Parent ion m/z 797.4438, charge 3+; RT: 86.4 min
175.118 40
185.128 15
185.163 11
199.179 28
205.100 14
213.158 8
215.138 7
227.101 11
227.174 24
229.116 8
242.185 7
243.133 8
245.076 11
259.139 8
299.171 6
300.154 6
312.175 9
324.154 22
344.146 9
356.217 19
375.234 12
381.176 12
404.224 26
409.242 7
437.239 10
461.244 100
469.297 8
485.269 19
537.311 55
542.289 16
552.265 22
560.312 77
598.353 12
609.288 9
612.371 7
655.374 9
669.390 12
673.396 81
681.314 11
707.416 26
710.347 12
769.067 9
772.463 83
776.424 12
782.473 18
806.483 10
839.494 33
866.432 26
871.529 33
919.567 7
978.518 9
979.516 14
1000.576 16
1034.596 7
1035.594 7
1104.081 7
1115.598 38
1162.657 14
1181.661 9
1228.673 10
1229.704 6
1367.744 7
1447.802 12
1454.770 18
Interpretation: LALKDAGLGPPEIDEVVLVGGATR
Match probability: 99%
Mods: none
Intensity explained: 64%
Cleavages seen: 16 of 23
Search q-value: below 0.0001
From protein: Chaperone protein DnaK (dnaK, A0A0K2GIK4)
Protein positions: 309-332
Order taken from the database: L1-A2, L3-A6, P11-E12, G21-T23
Annotation: {"175.118": "y1", "185.128": "b2", "185.163": "internal VL-CO", "213.158": "internal VL", "215.138": "internal EI-CO", "227.101": "internal PE", "229.116": "internal ID", "242.185": "internal LK", "243.133": "internal EI", "245.076": "internal DE", "259.139": "y2-NH3", "299.171": "internal AGLG", "324.154": "internal PPE", "344.146": "internal DEV", "381.176": "internal GPPE", "404.224": "y4", "437.239": "internal PPEI", "461.244": "y5", "552.265": "internal PPEID", "560.312": "y6", "612.371": "b6", "669.390": "b7", "673.396": "y7", "772.463": "y8", "776.424": "y15²⁺", "782.473": "b8", "839.494": "b9", "871.529": "y9", "1000.576": "y10", "1115.598": "y11", "1228.673": "y12", "1454.770": "y14"}

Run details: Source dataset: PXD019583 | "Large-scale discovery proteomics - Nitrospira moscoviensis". Organism of origin: Nitrospira moscoviensis. Conditions of this sample: run type: fraction series; strain: M-1; genome: NZ_CP011801.1; material: cells; medium: NOB mineral salts medium with nitrite; setting: membrane bioreactor, steady state; extract: soluble protein fraction, high pH reversed-phase fractionated; fraction: high pH fraction 6. Protease used: trypsin. Instrument | Q Exactive.